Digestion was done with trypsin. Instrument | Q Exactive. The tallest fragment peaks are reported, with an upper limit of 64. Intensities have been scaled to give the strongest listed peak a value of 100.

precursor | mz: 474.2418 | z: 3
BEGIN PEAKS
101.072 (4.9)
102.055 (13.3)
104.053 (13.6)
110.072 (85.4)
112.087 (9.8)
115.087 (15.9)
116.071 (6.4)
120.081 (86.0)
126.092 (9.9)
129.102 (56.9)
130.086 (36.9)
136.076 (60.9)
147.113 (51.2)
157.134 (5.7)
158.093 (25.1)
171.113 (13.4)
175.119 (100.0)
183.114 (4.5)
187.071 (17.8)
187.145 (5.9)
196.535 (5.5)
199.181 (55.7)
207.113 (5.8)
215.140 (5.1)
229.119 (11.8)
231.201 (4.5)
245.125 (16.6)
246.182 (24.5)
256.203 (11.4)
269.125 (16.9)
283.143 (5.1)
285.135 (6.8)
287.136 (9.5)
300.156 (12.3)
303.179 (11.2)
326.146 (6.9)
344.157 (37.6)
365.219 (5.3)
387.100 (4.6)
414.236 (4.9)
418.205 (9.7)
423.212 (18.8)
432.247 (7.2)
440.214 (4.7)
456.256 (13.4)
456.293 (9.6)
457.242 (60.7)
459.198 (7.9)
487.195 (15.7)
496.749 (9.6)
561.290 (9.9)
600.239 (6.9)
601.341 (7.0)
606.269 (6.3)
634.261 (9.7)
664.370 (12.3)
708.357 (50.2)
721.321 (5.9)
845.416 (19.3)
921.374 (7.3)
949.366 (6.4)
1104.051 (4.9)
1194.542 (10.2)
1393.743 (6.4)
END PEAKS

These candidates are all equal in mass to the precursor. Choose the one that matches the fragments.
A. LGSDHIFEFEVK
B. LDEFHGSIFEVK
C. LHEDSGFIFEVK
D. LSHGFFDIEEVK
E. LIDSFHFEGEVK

Candidate E, LIDSFHFEGEVK. Tally of matched b and y ions: 4 for A, 3 for B, 2 for C, 2 for D and 9 for E.

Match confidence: very high, 99%
What each peak is:
147.113 y1
246.182 y2
432.247 y4
561.290 y5
708.357 y6
845.416 y7
423.212 y7++
496.749 y8++
1194.542 y10
129.102 y1-H2O
130.086 y1-NH3
414.236 y4-H2O
199.181 a2
487.195 internal DSFH
102.055 E immonium
110.072 H immonium
120.081 F immonium